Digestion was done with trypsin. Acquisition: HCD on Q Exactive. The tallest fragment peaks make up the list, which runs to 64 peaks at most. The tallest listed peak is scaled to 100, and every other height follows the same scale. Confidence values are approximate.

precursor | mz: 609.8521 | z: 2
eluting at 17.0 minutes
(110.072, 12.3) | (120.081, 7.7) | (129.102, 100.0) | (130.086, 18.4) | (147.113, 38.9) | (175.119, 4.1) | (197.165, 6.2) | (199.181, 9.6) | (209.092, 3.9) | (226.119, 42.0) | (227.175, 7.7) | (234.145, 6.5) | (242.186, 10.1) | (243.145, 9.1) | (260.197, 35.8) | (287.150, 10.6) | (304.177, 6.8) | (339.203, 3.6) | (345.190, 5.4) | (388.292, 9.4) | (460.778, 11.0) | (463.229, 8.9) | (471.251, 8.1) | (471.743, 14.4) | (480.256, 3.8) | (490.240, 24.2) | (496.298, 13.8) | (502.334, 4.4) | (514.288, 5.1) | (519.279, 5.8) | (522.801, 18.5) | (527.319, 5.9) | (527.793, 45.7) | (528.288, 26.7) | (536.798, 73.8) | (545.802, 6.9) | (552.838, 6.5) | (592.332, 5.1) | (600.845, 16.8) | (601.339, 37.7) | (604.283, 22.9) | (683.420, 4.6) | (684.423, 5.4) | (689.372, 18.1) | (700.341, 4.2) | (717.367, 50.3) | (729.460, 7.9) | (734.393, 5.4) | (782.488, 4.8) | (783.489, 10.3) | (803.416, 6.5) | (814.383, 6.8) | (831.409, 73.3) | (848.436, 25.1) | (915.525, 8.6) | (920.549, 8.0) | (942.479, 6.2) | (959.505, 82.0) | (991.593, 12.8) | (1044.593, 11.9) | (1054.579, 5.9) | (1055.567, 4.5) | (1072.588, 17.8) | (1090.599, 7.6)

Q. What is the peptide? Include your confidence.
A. FRADNLNKLK
Posterior probability: 99%

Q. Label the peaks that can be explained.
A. 129.102 (y1-H2O); 959.505 (b8); 536.798 (b9²⁺); 831.409 (b7); 717.367 (b6); 527.793 (b9-H2O²⁺); 147.113 (y1); 601.339 (parent-NH3²⁺); 260.197 (y2); 528.288 (b9-NH3²⁺); 490.240 (b4); 604.283 (b5); 130.086 (y1-NH3); 689.372 (a6); 1072.588 (b9); 600.845 (parent-H2O²⁺); 471.743 (b8-NH3²⁺); 1044.593 (a9); 287.150 (b2-NH3); 242.186 (y2-H2O); 388.292 (y3); 243.145 (int. NK); 915.525 (y8); 471.251 (b8-H2O²⁺); 729.460 (y6); 120.081 (imm. F); 304.177 (b2); 814.383 (b7-NH3); 803.416 (a7); 942.479 (b8-NH3); 1054.579 (b9-H2O); 1055.567 (b9-NH3); 502.334 (y4); 700.341 (b6-NH3); 480.256 (b8²⁺)

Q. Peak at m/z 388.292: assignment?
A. For m/z 388.292, the assignment is y3: the last 3 residues (KLK), charge 1+.